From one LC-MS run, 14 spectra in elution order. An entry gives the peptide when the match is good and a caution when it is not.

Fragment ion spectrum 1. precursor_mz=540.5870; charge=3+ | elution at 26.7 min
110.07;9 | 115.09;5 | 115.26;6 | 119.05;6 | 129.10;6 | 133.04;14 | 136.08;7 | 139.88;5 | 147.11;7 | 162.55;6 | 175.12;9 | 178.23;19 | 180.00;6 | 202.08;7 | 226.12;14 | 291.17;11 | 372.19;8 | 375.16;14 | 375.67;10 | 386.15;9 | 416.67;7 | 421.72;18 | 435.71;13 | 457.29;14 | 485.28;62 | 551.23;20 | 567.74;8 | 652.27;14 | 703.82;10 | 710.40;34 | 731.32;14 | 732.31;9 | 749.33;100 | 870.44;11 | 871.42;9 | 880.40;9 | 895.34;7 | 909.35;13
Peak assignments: 175.12: y_1 +R | 551.23: y_4 +SC(cam)E | 652.27: y_5 +T | 749.33: y_6 +P | 375.16: y_6^2 | 909.35: y_7 +C(cam) | 567.74: y_9^2 +PQ | 372.19: b_3 +SRQ | 485.28: b_4 +I | 710.40: b_6 +PQ | 870.44: b_7 +C(cam) | 435.71: b_7^2 | 731.32: y_6-H2O | 732.31: y_6-NH3 | 457.29: a_4 | 226.12: internal PQ | 386.15: internal PQC(cam) | 133.04: imm. C(cam)
Possible sequences: {"SRQIPQC(cam)PTSC(cam)ER at M+1": "99%"}
Bond coverage: 7 of 12; Observed mass: 1618.739 Da (M+1 peak)

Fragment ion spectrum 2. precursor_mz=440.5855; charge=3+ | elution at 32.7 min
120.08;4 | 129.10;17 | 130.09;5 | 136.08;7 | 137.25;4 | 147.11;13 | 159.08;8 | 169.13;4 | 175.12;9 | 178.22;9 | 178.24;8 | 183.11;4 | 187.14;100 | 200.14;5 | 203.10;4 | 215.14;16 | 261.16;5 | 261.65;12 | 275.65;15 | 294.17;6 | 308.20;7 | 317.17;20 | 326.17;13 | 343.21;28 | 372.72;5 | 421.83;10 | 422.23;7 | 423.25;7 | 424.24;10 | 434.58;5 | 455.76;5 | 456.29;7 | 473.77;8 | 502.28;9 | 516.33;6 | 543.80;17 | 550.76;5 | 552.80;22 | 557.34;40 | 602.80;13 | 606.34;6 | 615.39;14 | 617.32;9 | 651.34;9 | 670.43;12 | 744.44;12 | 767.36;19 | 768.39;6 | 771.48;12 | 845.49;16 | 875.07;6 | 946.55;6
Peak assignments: 147.11: y_1 +K | 261.16: y_2 +N | 516.33: y_4 +RV | 615.39: y_5 +V | 308.20: y_5^2 | 744.44: y_6 +E | 372.72: y_6^2 | 845.49: y_7 +T | 423.25: y_7^2 | 946.55: y_8 +T | 473.77: y_8^2 | 502.28: y_9^2 +G | 552.80: y_10^2 +T | 215.14: b_2 +TL | 129.10: y_1-H2O | 130.09: y_1-NH3 | 543.80: y_10-H2O^2 | 187.14: a_2 | 434.58: precursor-NH3^3 | 159.08: internal TG | 203.10: internal TT
Possible sequences: {"TLTGTTEVRVNK at M+1": "99%"}
Bond coverage: 9 of 11; Observed mass: 1318.735 Da (M+1 peak)

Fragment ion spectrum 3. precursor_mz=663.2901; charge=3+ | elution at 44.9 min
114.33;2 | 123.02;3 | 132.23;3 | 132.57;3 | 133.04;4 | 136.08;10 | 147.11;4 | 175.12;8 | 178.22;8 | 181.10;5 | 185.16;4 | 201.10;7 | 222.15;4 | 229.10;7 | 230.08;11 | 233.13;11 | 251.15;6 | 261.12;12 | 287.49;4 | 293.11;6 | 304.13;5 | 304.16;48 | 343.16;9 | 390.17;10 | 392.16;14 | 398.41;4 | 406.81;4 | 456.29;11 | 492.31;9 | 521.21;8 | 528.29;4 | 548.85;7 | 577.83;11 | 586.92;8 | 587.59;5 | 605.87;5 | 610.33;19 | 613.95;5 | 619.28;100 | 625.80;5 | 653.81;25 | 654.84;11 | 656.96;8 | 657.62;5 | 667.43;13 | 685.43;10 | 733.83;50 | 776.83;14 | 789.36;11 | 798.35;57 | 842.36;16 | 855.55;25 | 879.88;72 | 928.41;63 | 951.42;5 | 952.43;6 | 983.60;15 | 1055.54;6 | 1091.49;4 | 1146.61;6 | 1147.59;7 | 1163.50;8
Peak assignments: 175.12: y_1 +R | 304.16: y_2 +E | 653.81: y_12^2 | 733.83: y_13^2 +C(cam) | 798.35: y_14^2 +E | 879.88: y_15^2 +Y | 586.92: y_15^3 | 928.41: y_16^2 +P | 619.28: y_16^3 | 229.10: b_2 +MP | 392.16: b_3 +Y | 521.21: b_4 +E | 842.36: b_15^2 | 789.36: y_14-H2O^2 | 1163.50: b_11-H2O | 201.10: a_2 | 656.96: precursor-H2O^3 | 233.13: internal PY-CO | 261.12: internal PY | 293.11: internal YE | 390.17: internal PYE | 133.04: imm. C(cam) | 136.08: imm. Y
Possible sequences: {"MPYEC(cam)GSSLGVC(cam)ARDER at M+1": "90%"}
Bond coverage: 7 of 16; Observed mass: 1986.848 Da (M+1 peak)

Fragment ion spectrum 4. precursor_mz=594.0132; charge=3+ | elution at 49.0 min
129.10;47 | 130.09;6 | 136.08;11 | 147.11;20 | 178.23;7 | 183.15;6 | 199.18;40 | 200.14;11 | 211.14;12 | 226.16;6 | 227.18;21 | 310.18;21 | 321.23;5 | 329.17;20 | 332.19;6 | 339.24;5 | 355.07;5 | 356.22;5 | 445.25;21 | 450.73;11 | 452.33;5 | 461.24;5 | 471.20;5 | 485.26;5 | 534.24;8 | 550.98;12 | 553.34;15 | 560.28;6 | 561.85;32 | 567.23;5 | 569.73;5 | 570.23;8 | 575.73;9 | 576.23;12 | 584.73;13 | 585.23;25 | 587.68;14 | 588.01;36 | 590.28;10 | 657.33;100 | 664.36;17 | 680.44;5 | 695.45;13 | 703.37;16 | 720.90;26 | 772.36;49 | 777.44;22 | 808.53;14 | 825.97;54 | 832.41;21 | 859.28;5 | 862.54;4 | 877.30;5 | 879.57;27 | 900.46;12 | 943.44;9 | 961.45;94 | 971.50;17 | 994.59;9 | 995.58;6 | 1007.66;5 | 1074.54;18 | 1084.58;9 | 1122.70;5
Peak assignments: 445.25: y_4 | 560.28: y_5 +D | 657.33: y_6 +P | 329.17: y_6^2 | 772.36: y_7 +D | 900.46: y_8 +K | 450.73: y_8^2 | 971.50: y_9 +A | 1084.58: y_10 +L | 664.36: y_13^2 +GSV | 720.90: y_14^2 +I | 777.44: y_15^2 +L | 825.97: y_16^2 +P | 550.98: y_16^3 | 226.16: b_2 +KP | 339.24: b_3 +L | 452.33: b_4 +I | 695.45: b_7 +GSV | 808.53: b_8 +L | 879.57: b_9 +A | 1007.66: b_10 +K | 1122.70: b_11 +D | 561.85: b_11^2 | 321.23: b_3-H2O | 862.54: b_9-NH3 | 553.34: b_11-NH3^2 | 587.68: precursor-H2O^3 | 588.01: precursor-NH3^3 | 183.15: internal PL-CO | 199.18: internal LI-CO | 200.14: internal AK | 211.14: internal PL | 227.18: internal LI
Possible sequences: {"KPLIGSVLAKDPDAAQR at M+1": "99%"}
Bond coverage: 11 of 16; Observed mass: 1779.018 Da (M+1 peak)

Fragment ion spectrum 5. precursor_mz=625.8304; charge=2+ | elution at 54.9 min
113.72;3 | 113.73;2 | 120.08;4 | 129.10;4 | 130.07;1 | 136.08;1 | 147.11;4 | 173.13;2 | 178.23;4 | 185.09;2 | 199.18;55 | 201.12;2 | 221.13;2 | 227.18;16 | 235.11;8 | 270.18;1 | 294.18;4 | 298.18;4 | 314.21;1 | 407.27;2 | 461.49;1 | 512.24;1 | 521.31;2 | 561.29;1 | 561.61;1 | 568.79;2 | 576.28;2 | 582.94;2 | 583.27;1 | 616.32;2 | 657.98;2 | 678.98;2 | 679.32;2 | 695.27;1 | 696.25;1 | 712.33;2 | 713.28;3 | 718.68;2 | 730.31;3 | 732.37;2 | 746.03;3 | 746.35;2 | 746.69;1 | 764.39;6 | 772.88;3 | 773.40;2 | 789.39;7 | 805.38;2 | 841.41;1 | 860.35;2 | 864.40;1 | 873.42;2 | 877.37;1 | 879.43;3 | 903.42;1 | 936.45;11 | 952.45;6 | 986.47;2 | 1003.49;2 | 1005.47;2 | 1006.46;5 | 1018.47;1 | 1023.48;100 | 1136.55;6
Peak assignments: 147.11: y_1 +K | 294.18: y_2 +F | 407.27: y_3 +L | 521.31: y_4 +N | 764.39: y_6 +NE | 879.43: y_7 +D | 936.45: y_8 +G | 1023.48: y_9 +S | 512.24: y_9^2 | 568.79: y_10^2 +I | 227.18: b_2 +II | 314.21: b_3 +S | 129.10: y_1-H2O | 1005.47: y_9-H2O | 1006.46: y_9-NH3 | 583.27: b_6-NH3 | 199.18: a_2 | 616.32: precursor-H2O^2 | 173.13: internal IS-CO | 201.12: internal IS | 120.08: imm. F
Possible sequences: {"IISGDNENLFK at M+1": "99%"}
Bond coverage: 9 of 10; Observed mass: 1249.646 Da (M+1 peak)

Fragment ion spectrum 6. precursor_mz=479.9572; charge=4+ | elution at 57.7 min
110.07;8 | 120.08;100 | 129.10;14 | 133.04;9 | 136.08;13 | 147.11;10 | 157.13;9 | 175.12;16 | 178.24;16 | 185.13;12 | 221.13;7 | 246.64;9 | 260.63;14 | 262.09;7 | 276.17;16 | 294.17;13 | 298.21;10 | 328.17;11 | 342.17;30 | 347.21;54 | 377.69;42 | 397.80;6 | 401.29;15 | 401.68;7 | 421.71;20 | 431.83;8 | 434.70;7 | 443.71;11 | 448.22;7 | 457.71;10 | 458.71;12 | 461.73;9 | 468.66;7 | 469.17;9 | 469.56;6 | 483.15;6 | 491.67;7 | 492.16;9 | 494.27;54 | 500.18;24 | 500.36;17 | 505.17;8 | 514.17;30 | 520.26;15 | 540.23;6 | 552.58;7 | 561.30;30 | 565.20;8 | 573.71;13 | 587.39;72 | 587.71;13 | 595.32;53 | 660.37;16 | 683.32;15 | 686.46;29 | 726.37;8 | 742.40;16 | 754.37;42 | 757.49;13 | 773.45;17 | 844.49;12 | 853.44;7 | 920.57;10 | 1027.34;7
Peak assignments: 175.12: y_1 +R | 276.17: y_2 +T | 347.21: y_3 +A | 494.27: y_4 +F | 595.32: y_5 +T | 742.40: y_6 +F | 262.09: b_2 +C(cam)T | 1027.34: b_8 | 514.17: b_8^2 | 587.71: b_9^2 +F | 505.17: b_8-H2O^2 | 133.04: a_1 | 110.07: imm. H | 120.08: imm. F
Possible sequences: {"C(cam)TDDTHC(cam)HFFTFATR at M+1": "90%"}
Bond coverage: 8 of 14; Observed mass: 1915.800 Da (M+1 peak)

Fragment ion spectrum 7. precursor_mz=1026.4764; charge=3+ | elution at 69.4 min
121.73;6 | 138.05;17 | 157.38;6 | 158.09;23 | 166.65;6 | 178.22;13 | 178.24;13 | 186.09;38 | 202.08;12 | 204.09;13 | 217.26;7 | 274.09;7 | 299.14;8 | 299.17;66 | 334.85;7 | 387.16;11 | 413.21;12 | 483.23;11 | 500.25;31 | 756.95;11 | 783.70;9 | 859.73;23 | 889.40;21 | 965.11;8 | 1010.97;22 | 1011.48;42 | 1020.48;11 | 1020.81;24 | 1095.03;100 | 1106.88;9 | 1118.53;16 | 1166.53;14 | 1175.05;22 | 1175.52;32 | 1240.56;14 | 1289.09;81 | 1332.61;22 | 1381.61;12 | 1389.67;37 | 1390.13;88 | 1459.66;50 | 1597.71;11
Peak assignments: 1118.53: y_9 | 1459.66: y_12 +PED | 1010.97: y_17^2 | 1095.03: y_19^2 +PA | 1175.05: y_20^2 +C(cam) | 1240.56: y_21^2 +M | 1289.09: y_22^2 +P | 1332.61: y_23^2 +S | 186.09: b_2 +NA | 299.17: b_3 +I | 413.21: b_4 +N | 500.25: b_5 +S | 1381.61: b_13 | 1166.53: y_20-NH3^2 | 158.09: a_2 | 1020.48: precursor-NH3^3 | 202.08: internal NS | 1020.81: precursor-NH3^3 isotope
Possible sequences: {"NAINSPMC(cam)PAPVEVHPEDSLLEENEER at M+1": "90%"}
Bond coverage: 11 of 26; Observed mass: 3076.407 Da (M+1 peak)

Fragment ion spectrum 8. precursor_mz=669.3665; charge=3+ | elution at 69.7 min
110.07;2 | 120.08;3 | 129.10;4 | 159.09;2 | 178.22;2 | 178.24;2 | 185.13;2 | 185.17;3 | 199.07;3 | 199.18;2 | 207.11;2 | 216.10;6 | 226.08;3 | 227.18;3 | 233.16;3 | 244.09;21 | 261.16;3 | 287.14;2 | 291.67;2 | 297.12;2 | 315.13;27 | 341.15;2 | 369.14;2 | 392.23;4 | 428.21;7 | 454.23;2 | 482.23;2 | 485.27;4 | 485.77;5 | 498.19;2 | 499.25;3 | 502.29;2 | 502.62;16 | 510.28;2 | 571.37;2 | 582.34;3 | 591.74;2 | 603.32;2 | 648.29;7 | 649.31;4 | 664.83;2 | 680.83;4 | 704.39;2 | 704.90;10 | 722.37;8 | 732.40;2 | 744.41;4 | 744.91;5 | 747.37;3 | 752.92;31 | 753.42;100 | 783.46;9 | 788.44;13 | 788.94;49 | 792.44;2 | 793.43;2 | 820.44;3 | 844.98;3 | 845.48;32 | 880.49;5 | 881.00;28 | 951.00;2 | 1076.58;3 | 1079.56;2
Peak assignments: 783.46: y_8 | 392.23: y_8^2 | 485.27: y_10^2 +AD | 704.39: y_14^2 | 752.92: y_15^2 +P | 788.44: y_16^2 +A | 844.98: y_17^2 +L | 880.49: y_18^2 +A | 244.09: b_2 +NE | 315.13: b_3 +A | 428.21: b_4 +L | 499.25: b_5 +A | 744.41: y_15-NH3^2 | 226.08: b_2-H2O | 297.12: b_3-H2O | 482.23: b_5-NH3 | 216.10: a_2 | 287.14: a_3 | 485.77: y_10^2 isotope | 704.90: y_14^2 isotope | 744.91: y_15-NH3^2 isotope | 753.42: y_15^2 isotope | 788.94: y_16^2 isotope | 845.48: y_17^2 isotope | 881.00: y_18^2 isotope
Possible sequences: {"NEALAPPLLDADPVRGAGAR at M+3": "90%"}
Bond coverage: 7 of 19; Observed mass: 2005.078 Da (M+3 peak)

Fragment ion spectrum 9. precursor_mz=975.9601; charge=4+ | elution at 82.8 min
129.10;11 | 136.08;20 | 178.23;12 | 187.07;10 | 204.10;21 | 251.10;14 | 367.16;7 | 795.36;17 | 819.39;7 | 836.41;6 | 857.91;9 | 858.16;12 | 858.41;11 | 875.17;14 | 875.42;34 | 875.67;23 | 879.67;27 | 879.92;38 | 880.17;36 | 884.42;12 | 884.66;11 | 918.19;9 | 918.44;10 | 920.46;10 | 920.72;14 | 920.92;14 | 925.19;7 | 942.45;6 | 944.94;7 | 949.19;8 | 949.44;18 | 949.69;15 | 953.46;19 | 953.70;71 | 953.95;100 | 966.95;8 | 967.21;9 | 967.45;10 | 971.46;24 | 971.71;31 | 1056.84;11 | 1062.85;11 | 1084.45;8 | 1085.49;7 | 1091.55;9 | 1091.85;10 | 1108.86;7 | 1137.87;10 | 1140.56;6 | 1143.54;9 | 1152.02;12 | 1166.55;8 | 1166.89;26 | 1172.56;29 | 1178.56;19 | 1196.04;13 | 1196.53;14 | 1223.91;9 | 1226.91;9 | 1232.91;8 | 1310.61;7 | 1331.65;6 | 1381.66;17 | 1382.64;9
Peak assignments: 204.10: y_2 +NA | 367.16: y_3 +Y | 1196.04: y_23^2 | 1084.45: b_9 | 1310.61: b_11 +LL | 1381.66: b_12 +A | 1178.56: b_33^3 | 1232.91: b_34^3 +Y | 187.07: y_2-NH3 | 251.10: a_2 | 971.46: precursor-NH3^4 | 136.08: imm. Y | 971.71: precursor-NH3^4 isotope
Possible sequences: {"DYFGAHTYELLAKPGQFIHTNWTGHGGSVSSSSYNA at M+1": "60%"}
Observed mass: 3899.811 Da (M+1 peak)

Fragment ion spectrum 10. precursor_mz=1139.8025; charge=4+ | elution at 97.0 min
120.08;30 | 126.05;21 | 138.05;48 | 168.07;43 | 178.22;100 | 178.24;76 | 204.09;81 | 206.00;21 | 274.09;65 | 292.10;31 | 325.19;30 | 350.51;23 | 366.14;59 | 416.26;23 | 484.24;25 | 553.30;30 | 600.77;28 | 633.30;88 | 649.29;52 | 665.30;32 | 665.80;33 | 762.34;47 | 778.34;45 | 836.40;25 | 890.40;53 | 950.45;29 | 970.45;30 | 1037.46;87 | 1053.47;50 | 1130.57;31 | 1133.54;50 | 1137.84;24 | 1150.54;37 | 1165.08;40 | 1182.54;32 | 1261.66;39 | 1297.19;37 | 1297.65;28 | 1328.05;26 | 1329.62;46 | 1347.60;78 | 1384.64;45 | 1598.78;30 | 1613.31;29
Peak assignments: 633.30: y_5 | 762.34: y_6 +E | 890.40: y_7 +Q | 1037.46: y_8 +F | 1150.54: y_9 +L | 1384.64: y_11 +SF | 970.45: b_9 | 600.77: b_11^2 +ET | 1347.60: b_12 +F | 836.40: b_15^2 +PVQ | 950.45: b_17^2 +LD | 1165.08: b_21^2 | 1133.54: y_9-NH3 | 1182.54: b_11-H2O | 1329.62: b_12-H2O | 665.30: b_12-H2O^2 | 665.80: b_12-NH3^2 | 325.19: internal PVQ | 553.30: internal PVQLD | 120.08: imm. F
Possible sequences: {"EGSQEKDPVETFPVQLDLTTNP(ox)QGESLDVSFLFQEPMEEK at M+2": "60%", "EGSQEKDPVETFPVQLDLTTNPQGESLDVSFLFQEPM(ox)EEK at M+2": "25%"}
Observed mass: 4555.181 Da (M+2 peak)

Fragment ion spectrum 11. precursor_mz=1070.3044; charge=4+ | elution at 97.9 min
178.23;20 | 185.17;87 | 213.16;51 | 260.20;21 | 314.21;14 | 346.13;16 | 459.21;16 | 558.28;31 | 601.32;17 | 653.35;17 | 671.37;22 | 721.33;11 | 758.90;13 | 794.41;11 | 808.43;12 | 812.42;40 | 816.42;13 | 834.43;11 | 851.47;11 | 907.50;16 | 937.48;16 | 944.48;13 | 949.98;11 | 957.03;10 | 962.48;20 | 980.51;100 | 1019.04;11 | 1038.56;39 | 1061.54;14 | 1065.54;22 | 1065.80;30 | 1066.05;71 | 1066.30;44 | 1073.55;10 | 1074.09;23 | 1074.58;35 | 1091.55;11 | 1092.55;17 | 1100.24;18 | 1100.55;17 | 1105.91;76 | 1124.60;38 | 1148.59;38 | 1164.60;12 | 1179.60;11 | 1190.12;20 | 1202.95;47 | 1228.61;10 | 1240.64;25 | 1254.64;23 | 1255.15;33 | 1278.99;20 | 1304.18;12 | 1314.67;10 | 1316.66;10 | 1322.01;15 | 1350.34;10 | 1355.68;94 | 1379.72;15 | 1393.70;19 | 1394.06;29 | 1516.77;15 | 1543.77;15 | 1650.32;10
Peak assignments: 260.20: y_2 +LK | 601.32: y_5 +PED | 812.42: y_7 +PN | 980.51: y_9 +PA | 1179.60: y_11 +AQ | 1379.72: y_13 +VT | 1516.77: y_14 +H | 758.90: y_14^2 | 794.41: y_15^2 +A | 907.50: y_17^2 +IL | 957.03: y_18^2 +V | 1038.56: y_19^2 +Y | 1074.09: y_20^2 +A | 1124.60: y_21^2 +T | 1190.12: y_22^2 +M | 1254.64: y_23^2 +E | 1304.18: y_24^2 +V | 1073.55: y_30^3 | 1105.91: y_31^3 +P | 1148.59: y_32^3 +Q | 1202.95: y_33^3 +Y | 1240.64: y_34^3 +I | 1278.99: y_35^3 +D | 1322.01: y_36^3 +E | 1355.68: y_37^3 +T | 213.16: b_2 +VL | 314.21: b_3 +T | 558.28: b_5 +ED | 671.37: b_6 +I | 834.43: b_7 +Y | 962.48: b_8 +Q | 949.98: b_17^2 | 1091.55: y_10-NH3 | 653.35: b_6-H2O | 816.42: b_7-H2O | 944.48: b_8-H2O | 1092.55: b_20-H2O^2 | 185.17: a_2 | 1065.54: precursor-H2O^4 | 1065.80: precursor-NH3^4 | 346.13: internal TED | 459.21: internal LTED | 1066.05: precursor-NH3^4 isotope | 1066.30: precursor-NH3^4 2nd isotope
Possible sequences: {"VLTEDIYQPRAPSAEVEMTAYVILAHVTAQPAPNPEDLK at M+1": "99%"}
Bond coverage: 24 of 38; Observed mass: 4277.188 Da (M+1 peak)

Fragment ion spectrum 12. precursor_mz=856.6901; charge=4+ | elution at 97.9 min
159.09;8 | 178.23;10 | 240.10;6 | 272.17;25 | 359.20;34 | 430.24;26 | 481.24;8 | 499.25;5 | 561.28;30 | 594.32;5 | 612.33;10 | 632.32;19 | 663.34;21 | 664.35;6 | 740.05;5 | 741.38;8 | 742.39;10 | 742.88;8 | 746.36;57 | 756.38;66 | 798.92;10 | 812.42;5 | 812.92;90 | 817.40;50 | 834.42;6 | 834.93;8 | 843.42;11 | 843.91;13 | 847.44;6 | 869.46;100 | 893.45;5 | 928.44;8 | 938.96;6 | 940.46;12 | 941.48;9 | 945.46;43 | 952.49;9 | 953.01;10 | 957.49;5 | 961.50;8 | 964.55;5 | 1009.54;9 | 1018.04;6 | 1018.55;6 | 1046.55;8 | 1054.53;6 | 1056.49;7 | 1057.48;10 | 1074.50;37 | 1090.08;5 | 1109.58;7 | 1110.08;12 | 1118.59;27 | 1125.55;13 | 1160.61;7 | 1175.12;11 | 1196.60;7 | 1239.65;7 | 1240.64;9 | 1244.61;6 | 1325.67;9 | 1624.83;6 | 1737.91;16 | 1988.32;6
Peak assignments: 272.17: y_2 +PR | 359.20: y_3 +S | 430.24: y_4 +A | 561.28: y_5 +M | 632.32: y_6 +A | 746.36: y_7 +N | 817.40: y_8 +A | 945.46: y_9 +Q | 1074.50: y_10 +E | 1244.61: y_12 +GL | 843.42: y_17^2 | 1325.67: b_11 | 663.34: b_11^2 | 756.38: b_12^2 +W | 1624.83: b_13 +I | 812.92: b_13^2 | 1737.91: b_14 +I | 869.46: b_14^2 | 612.33: b_15^3 +P | 961.50: b_16^2 +S | 1018.04: b_17^2 +L | 1046.55: b_18^2 +G | 1090.08: b_19^2 +S | 1118.59: b_20^2 +G | 1175.12: b_21^2 +L | 1239.65: b_22^2 +E | 928.44: y_9-NH3 | 1056.49: y_10-H2O | 1057.48: y_10-NH3 | 834.42: y_17-H2O^2 | 952.49: b_16-H2O^2 | 1009.54: b_17-NH3^2 | 1109.58: b_20-H2O^2 | 1110.08: b_20-NH3^2 | 499.25: internal PSLGSG | 159.09: imm. W | 843.91: y_17^2 isotope
Possible sequences: {"APTHERFPFIEWIIPSLGSGLEQANAMASPR at M+1": "99%"}
Bond coverage: 19 of 30; Observed mass: 3422.731 Da (M+1 peak)

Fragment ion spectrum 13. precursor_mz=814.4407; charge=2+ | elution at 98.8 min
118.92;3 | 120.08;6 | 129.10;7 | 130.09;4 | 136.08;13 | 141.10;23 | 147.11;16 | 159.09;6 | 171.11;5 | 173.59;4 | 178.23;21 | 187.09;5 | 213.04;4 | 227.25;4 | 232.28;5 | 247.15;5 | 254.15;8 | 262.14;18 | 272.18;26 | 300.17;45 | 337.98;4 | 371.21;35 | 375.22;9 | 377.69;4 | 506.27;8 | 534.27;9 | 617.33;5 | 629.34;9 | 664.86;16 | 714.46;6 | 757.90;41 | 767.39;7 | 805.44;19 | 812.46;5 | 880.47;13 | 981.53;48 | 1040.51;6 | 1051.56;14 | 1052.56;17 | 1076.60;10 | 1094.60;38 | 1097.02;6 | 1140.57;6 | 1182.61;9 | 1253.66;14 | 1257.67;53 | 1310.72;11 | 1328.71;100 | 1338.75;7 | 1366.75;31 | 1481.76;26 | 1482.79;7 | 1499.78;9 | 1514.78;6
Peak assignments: 147.11: y_1 +K | 262.14: y_2 +D | 375.22: y_3 +L | 767.39: y_6 +E(na)QL | 880.47: y_7 +I | 981.53: y_8 +T | 1094.60: y_9 +L | 1257.67: y_10 +Y | 629.34: y_10^2 | 1328.71: y_11 +A | 664.86: y_11^2 | 1514.78: y_12 +W | 757.90: y_12^2 | 300.17: b_2 +LW | 371.21: b_3 +A | 534.27: b_4 +Y | 1140.57: b_9 | 1253.66: b_10 +L | 1366.75: b_11 +L | 1481.76: b_12 +D | 129.10: y_1-H2O | 130.09: y_1-NH3 | 1076.60: y_9-H2O | 1310.72: y_11-H2O | 272.18: a_2 | 506.27: a_4 | 1338.75: a_11 | 805.44: precursor-H2O^2 | 136.08: imm. Y | 159.09: imm. W
Possible sequences: {"LWAYLTIEQLLDK with a sodium ion in place of a proton (+21.982 Da); the site is not settled": "90%"}
Observed mass: 1626.867 Da

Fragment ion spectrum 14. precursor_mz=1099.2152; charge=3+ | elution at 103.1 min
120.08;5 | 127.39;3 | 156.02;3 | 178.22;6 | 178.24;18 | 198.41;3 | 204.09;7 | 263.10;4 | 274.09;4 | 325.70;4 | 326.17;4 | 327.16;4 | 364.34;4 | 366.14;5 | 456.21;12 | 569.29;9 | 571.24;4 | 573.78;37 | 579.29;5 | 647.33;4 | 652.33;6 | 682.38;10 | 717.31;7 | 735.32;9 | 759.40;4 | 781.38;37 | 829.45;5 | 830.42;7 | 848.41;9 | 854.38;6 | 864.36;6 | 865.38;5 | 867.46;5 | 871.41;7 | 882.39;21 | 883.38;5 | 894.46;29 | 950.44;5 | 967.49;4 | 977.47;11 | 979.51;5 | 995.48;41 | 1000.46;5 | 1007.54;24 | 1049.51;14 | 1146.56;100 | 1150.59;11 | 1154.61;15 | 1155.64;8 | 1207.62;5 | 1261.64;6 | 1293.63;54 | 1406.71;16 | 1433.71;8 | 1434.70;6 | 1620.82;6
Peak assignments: 579.29: y_5 | 1049.51: y_9 | 1146.56: y_10 +P | 573.78: y_10^2 | 1293.63: y_11 +F | 1406.71: y_12 +I | 1150.59: y_20^2 | 735.32: b_6 | 882.39: b_7 +F | 995.48: b_8 +L | 717.31: b_6-H2O | 977.47: b_8-H2O | 326.17: internal PLD | 456.21: internal PTQE | 569.29: internal PTQEL | 652.33: internal PLDPTQ | 682.38: internal PTQELI | 120.08: imm. F
Possible sequences: {"LFSEEEFLPLDPTQELIFPPELMTMAEK at M+1": "90%"}
Bond coverage: 8 of 27; Observed mass: 3294.624 Da (M+1 peak)

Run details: The digest was prepared with trypsin. MS instrument: Orbitrap Fusion Lumos | fragmentation: HCD.